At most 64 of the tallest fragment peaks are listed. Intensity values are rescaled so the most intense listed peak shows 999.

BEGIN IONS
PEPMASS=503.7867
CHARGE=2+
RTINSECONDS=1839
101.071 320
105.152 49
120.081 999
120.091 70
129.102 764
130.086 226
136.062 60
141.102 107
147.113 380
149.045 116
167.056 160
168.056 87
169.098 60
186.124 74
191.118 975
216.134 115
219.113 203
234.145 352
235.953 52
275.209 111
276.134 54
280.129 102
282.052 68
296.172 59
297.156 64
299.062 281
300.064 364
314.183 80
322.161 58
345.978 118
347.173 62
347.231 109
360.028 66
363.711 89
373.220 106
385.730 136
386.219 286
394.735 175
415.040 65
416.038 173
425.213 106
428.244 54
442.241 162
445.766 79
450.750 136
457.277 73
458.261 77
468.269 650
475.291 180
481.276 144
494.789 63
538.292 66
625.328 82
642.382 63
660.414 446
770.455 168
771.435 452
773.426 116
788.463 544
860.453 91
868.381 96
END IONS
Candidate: AFQK[+57.0215]QLSK (fairly confident)
Modifications: carbamidomethylation on K4
Formula: C45H75N13O13
Intensity explained: 72%
Cleavages seen: 7 of 7
Protein match: Prohibitin-2 (PHB2, P50085)
Peak identities: 147.113 is y1 | 234.145 is y2 | 347.231 is y3 | 475.291 is y4 | 660.414 is y5 | 788.463 is y6 | 394.735 is y6++ | 468.269 is y7++ | 219.113 is b2 | 347.173 is b3 | 773.426 is b6 | 860.453 is b7 | 129.102 is y1-H2O | 130.086 is y1-NH3 | 216.134 is y2-H2O | 457.277 is y4-H2O | 458.261 is y4-NH3 | 642.382 is y5-H2O | 770.455 is y6-H2O | 771.435 is y6-NH3 | 385.730 is y6-H2O++ | 386.219 is y6-NH3++ | 322.161 is b5-NH3++ | 191.118 is a2 | 494.789 is precursor-H2O++ | 276.134 is internal FQ | 314.183 is internal QK[+57.0215] | 442.241 is internal QK[+57.0215]Q | 101.071 is Imm-Q | 120.081 is Imm-F

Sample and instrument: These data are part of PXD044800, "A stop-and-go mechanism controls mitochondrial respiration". The sample is from Saccharomyces cerevisiae. Sample details: material: mitochondria. Enzyme used for proteolysis: trypsin. Recorded on Orbitrap Exploris 480.